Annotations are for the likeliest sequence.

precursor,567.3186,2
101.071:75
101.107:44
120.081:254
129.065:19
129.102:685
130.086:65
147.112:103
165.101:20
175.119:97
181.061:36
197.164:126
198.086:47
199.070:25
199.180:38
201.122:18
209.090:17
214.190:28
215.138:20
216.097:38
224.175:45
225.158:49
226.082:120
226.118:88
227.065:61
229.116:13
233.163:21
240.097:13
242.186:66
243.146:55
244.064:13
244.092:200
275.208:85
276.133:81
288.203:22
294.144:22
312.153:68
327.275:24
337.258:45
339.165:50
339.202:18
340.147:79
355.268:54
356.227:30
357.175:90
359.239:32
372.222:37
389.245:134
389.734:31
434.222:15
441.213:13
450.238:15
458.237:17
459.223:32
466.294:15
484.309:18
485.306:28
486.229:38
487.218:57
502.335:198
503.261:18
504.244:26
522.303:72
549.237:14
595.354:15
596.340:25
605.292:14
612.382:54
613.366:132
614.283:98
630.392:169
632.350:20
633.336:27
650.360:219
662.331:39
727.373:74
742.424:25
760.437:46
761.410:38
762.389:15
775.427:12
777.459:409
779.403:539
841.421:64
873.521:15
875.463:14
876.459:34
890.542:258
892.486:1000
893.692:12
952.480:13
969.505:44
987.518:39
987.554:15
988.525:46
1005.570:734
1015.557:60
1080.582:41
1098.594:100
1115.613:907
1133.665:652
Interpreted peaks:
a1+ 101.071
imm(K) 101.107
imm(F) 120.081
y1-H2O+ 129.102
y1-NH3+ 130.086
y1+ 147.112
a2+ 216.097
b2-H2O+ 226.082
b2-NH3+ 227.065
b2+ 244.092
b3-H2O+ 339.165
b3-NH3+ 340.147
internal IKN 356.227
b3+ 357.175
internal NQIF 503.261
b6+ 727.373
y6-NH3+ 760.437
y6+ 777.459
y7-NH3+ 873.521
y7+ 890.542
b8-H2O+ 969.505
b8+ 987.518
y8-H2O+ 987.554
b8+ isotope 988.525
y8+ 1005.570
Likeliest peptide: QDIKNQIFK
Posterior probability: 98%
Mods: none | Chemical formula: C51H84N14O15 | Calculated mass: 1132.6241 Da | Intensity explained: 36% | Cleavages seen: 5 of 8 | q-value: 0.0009 | Measured neutral mass: 1132.623 Da | Order taken from the database: K4-Q6, I7-F8
Probable co-eluting peptide: KLIEQYALR (2+, m/z 567.34): y1+ 175.119, b2+ 242.186, y2+ 288.203, b3+ 355.268, y3+ 359.239, b4+ 484.309, y4+ 522.303, y5+ 650.360, y6+ 779.403, y7+ 892.486

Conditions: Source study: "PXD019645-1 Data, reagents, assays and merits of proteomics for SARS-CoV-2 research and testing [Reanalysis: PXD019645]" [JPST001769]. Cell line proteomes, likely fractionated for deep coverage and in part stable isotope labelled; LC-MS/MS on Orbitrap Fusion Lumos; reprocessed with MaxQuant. Proteins were subjected to digestion with trypsin. The mass spectrometer was Orbitrap Fusion Lumos.